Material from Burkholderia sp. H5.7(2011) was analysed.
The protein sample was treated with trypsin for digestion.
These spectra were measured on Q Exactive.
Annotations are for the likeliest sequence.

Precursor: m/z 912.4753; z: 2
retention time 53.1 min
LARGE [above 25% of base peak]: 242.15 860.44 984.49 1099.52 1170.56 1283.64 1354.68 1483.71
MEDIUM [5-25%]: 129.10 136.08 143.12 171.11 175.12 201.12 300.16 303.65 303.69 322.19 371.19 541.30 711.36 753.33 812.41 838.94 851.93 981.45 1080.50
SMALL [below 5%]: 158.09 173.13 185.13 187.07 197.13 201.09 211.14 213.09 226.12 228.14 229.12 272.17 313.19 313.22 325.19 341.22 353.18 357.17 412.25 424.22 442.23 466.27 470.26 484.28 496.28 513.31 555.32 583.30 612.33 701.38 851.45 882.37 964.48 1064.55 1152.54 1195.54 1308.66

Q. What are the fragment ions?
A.
- 175.12: y1 +R
- 322.19: y2 +F
- 583.30: y4 +NF
- 711.36: y5 +Q
- 812.41: y6 +T
- 984.49: y8 +AT
- 1099.52: y9 +D
- 1170.56: y10 +A
- 1283.64: y11 +L
- 1354.68: y12 +A
- 1483.71: y13 +E
- 171.11: b2 +GI
- 242.15: b3 +A
- 341.22: b4 +V
- 470.26: b5 +E
- 541.30: b6 +A
- 158.09: y1-NH3
- 1152.54: y10-H2O
- 143.12: a2
- 313.22: a4
- 513.31: a6
- 185.13: internal-IA
- 187.07: internal-AD
- 201.09: internal-EA
- 201.12: internal-VE-CO
- 229.12: internal-VE
- 300.16: internal-AVE
- 371.19: internal-AVEA

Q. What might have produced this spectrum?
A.
- GIAVEALADATTQNFFR (very strong)

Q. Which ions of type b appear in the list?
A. b2, b3, b4, b5 and b6.

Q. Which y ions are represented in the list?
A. y1, y2, y4, y5, y6, y8, y9, y10, y11, y12 and y13.